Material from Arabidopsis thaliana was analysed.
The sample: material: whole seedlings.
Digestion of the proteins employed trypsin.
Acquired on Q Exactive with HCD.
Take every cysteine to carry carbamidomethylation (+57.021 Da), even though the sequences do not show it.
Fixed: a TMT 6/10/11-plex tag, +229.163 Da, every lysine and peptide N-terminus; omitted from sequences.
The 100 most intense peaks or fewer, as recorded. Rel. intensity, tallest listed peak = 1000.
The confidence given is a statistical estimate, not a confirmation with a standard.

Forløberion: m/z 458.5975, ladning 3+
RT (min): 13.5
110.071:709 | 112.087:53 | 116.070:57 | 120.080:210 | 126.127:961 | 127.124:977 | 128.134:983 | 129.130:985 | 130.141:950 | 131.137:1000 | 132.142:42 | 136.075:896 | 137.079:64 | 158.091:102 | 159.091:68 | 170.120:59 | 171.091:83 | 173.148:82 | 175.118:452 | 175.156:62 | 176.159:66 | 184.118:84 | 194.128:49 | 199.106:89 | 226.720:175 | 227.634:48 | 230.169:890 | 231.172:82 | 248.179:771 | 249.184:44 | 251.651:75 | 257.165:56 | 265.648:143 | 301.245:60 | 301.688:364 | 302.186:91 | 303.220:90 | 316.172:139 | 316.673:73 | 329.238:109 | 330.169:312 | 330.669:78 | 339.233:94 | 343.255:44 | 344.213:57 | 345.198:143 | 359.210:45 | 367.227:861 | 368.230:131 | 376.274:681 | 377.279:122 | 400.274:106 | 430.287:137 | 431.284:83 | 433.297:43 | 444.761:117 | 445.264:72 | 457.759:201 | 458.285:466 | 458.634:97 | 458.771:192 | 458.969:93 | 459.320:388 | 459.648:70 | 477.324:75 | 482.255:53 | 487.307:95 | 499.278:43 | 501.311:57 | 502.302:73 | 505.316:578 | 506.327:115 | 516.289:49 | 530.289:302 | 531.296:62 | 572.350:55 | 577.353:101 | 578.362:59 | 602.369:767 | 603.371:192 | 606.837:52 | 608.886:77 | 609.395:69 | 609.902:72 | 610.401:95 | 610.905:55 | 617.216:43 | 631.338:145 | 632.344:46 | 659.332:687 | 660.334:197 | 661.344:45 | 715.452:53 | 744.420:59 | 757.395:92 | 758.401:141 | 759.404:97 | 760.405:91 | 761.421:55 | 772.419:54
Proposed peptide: HYELPEK
Match confidence: 99%
Modified residues: only the fixed ones
Monoisotopic mass: 1372.7756 Da
Intensity explained: 68%
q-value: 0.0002
Neutral mass: 1372.771 Da
Residues whose order the peaks leave open: none
Peak annotations:
| m/z | ion |
|---|---|
| 376.274 | y1 |
| 505.316 | y2 |
| 602.369 | y3 |
| 301.688 | y3^2 |
| 715.452 | y4 |
| 367.227 | b1 |
| 184.118 | b1^2 |
| 530.289 | b2 |
| 265.648 | b2^2 |
| 659.332 | b3 |
| 330.169 | b3^2 |
| 772.419 | b4 |
| 487.307 | y2-H2O |
| 339.233 | a1 |
| 631.338 | a3 |
| 744.420 | a4 |
| 110.071 | Imm-H |
| 136.075 | Imm-Y |
| 230.169 | whole tag |
| 126.127 | reporter |
| 127.124 | reporter |
| 128.134 | reporter |
| 129.130 | reporter |
| 130.141 | reporter |
| 131.137 | reporter |
| 132.142 | reporter 13C |
| 137.079 | Imm-Y 13C |
| 231.172 | whole tag 13C |
| 302.186 | y3^2 13C |
| 330.669 | b3^2 13C |
| 368.230 | b1 13C |
| 377.279 | y1 13C |
| 506.327 | y2 13C |
| 531.296 | b2 13C |
| 603.371 | y3 13C |
| 632.344 | a3 13C |
| 660.334 | b3 13C |
| 661.344 | b3 13C2 |